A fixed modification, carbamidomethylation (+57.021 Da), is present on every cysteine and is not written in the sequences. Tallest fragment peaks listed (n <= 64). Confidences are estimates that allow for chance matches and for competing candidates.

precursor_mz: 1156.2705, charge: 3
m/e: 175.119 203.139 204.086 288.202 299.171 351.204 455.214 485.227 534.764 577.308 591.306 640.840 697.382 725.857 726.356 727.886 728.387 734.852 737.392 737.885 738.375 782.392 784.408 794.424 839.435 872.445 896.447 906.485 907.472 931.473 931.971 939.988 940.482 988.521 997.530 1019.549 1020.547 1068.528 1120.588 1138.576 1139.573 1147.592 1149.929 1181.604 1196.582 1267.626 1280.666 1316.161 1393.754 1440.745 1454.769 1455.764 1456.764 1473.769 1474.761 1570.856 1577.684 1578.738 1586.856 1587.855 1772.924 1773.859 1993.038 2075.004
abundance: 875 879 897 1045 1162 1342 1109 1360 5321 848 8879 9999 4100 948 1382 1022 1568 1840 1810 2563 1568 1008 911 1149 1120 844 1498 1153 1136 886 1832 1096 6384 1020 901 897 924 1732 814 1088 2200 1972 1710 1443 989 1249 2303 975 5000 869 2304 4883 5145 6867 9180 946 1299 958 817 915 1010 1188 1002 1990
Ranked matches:
  TNDRPSIGNLAGANSLLNALPEEVIQQTFN[+0.9840]LR, probability 35%
  TNDRPSIGNLAGANSLLNALPEEVIQ[+0.9840]QTFNLR, probability 20%
  TNDRPSIGNLAGANSLLNALPEEVIQQ[+0.9840]TFNLR, probability 20%
  TNDRPSIGNLAGANSLLNALPEEVIQQTFNLR via the M+1 peak, probability 5%
Precursor neutral mass: 3465.790 Da
Assigned peaks under the best match: 175.119 [y1]; 288.202 [y2]; 907.472 [y7]; 1020.547 [y8]; 1474.761 [y12]; 737.885 [y12^2]; 1587.855 [y13]; 794.424 [y13^2]; 1772.924 [y15]; 784.408 [b7]; 1068.528 [b10]; 1139.573 [b11]; 1196.582 [b12]; 1267.626 [b13]; 734.852 [b15^2]; 940.482 [b19^2]; 1993.038 [b20]; 1280.666 [b25^2]; 1456.764 [y12-H2O]; 725.857 [b15-H2O^2]; 726.356 [b15-NH3^2]; 782.392 [b16-H2O^2]; 839.435 [b17-NH3^2]; 896.447 [b18-NH3^2]; 931.473 [b19-H2O^2]; 931.971 [b19-NH3^2]; 988.521 [b20-NH3^2]; 299.171 [internal NLA]; 455.214 [internal PEEV]

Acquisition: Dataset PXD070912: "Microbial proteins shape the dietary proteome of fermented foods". Enzyme: trypsin. The instrument was Orbitrap Exploris 480, and the fragmentation method was HCD.